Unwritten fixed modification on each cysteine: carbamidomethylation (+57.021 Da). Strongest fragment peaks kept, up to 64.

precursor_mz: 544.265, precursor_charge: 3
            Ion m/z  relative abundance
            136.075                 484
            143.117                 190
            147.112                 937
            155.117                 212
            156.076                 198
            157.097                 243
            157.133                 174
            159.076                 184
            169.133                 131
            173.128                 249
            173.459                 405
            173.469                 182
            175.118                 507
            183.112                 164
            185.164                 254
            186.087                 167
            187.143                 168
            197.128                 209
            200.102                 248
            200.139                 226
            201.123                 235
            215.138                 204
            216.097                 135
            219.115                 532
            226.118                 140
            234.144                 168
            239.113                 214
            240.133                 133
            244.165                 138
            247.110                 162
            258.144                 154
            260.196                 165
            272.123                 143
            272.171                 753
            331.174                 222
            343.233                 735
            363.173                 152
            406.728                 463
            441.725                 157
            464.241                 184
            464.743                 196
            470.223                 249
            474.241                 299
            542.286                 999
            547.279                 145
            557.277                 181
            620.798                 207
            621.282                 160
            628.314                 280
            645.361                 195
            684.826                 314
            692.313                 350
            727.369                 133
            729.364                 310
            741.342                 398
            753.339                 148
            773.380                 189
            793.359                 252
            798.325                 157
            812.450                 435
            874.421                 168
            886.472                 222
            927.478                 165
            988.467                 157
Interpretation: M(ox)VVQHNLTAM(ox)NANR
Certainty: more likely than not, 75%
Alternative assignments: M(ox)VVQHNLTAMNSNR (less likely, 10%)
Observed mass: 1629.773 Da
Fragment assignments for the first candidate: 175.118 -> y1, 183.112 -> b2-CH4SO, 219.115 -> a2, 247.110 -> b2, 363.173 -> b6++, 474.241 -> b4, 557.277 -> y5-CH4SO, 621.282 -> y5, 628.314 -> y6-CH4SO, 692.313 -> y6, 729.364 -> y7-CH4SO, 793.359 -> y7

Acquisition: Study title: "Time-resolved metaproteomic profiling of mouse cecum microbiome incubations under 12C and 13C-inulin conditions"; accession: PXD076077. Cleaved with trypsin. For these measurements the instrument was Orbitrap Fusion and fragmentation was done by HCD.